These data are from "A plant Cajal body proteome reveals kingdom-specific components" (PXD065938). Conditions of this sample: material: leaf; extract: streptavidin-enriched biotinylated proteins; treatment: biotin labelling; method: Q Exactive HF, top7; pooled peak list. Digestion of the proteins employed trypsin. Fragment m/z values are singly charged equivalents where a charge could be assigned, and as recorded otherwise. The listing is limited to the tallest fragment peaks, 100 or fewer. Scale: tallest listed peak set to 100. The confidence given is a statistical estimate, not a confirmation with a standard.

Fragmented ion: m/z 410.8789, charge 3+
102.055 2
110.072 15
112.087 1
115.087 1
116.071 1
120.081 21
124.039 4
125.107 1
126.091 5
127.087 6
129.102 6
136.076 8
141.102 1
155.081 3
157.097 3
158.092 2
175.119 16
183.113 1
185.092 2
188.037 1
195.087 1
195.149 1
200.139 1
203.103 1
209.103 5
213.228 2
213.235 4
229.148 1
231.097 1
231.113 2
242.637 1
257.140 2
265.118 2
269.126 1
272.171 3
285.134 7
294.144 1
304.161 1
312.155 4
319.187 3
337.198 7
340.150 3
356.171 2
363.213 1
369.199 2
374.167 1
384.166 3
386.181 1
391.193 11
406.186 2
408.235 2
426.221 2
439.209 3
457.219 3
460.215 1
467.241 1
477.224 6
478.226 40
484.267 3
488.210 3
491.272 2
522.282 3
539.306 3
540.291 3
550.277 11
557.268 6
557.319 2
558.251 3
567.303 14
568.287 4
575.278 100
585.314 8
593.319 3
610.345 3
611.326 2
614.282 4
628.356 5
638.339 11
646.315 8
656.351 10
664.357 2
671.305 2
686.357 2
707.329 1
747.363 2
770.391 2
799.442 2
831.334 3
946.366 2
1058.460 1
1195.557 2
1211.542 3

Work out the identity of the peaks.
102.055 E immonium; 110.072 H immonium; 112.087 R-NH3 immonium; 120.081 F immonium; 157.097 internal-PS-CO; 158.092 y(1)-NH3; 175.119 y(1); 183.113 b(2)-NH3; 185.092 internal-PS; 200.139 b(2); 209.103 internal-AH; 242.637 b(4)++; 257.140 internal-HF-CO; 285.134 internal-HF; 304.161 y(2); 319.187 b(3)-H2O; 337.198 b(3); 356.171 internal-AHF; 374.167 y(3)-NH3; 386.181 internal-HFT; 391.193 y(3); 439.209 y(8)-NH3++; 457.219 internal-AHFT; 460.215 y(4)-H2O; 467.241 b(4)-NH3; 478.226 y(4); 484.267 b(4); 557.268 y(5)-H2O; 557.319 a(5); 558.251 y(5)-NH3; 567.303 b(5)-H2O; 568.287 b(5)-NH3; 575.278 y(5); 585.314 b(5); 628.356 a(6); 638.339 b(6)-H2O; 646.315 y(6); 656.351 b(6); 747.363 y(7)

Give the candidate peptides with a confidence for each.
KAHFTAPSSER
P(correct): 0.99
Lower-ranked matches: none in contention

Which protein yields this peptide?
60S ribosomal protein L26-1 (LOC104248057, A0A1U7YTL2, Nicotiana sylvestris), residues 16 to 26.